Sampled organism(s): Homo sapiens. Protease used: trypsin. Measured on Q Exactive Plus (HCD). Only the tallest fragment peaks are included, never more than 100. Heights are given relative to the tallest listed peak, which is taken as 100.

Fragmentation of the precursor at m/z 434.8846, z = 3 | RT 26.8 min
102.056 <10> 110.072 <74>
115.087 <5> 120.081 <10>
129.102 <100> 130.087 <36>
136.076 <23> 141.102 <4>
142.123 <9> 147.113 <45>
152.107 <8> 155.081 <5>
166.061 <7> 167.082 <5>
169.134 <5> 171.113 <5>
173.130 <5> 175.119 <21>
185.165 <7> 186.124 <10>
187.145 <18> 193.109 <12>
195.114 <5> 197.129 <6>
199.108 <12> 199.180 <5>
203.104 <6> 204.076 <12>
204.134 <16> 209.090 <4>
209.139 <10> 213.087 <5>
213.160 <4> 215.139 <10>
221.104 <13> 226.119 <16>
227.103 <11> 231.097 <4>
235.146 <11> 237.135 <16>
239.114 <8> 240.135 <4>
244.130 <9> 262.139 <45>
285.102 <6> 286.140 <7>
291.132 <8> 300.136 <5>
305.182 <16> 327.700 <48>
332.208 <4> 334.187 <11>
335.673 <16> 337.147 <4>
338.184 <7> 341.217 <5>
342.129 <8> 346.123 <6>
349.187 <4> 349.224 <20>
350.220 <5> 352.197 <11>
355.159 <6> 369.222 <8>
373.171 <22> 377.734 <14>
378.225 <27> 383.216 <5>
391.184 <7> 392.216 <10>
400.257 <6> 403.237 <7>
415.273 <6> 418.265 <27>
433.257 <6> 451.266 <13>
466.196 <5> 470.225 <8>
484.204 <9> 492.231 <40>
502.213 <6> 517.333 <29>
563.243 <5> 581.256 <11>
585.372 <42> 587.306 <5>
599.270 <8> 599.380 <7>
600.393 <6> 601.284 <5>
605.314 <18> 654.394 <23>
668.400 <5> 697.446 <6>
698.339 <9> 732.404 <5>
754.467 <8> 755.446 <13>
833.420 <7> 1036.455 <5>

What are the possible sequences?
PEDKEVLTEDK
Assignment confidence: 0.99

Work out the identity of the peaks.
* 102.056 = imm(E)
* 129.102 = y1-H2O
* 130.087 = y1-NH3
* 147.113 = y1
* 199.108 = a2
* 209.090 = b2-H2O
* 227.103 = b2
* 244.130 = y2-H2O
* 262.139 = y2
* 291.132 = b5-H2O^2+
* 300.136 = b5^2+
* 342.129 = b3
* 346.123 = int TED
* 373.171 = y3-H2O
* 391.184 = y3
* 470.225 = b4
* 492.231 = y4
* 502.213 = int EDKE
* 581.256 = b5-H2O
* 587.306 = y5-H2O
* 599.270 = b5
* 605.314 = y5
* 698.339 = b6
* 833.420 = y7

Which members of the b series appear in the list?
b2, b3, b4, b5 and b6.

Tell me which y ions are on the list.
y1, y2, y3, y4, y5 and y7.

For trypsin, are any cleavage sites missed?
1 (after K4).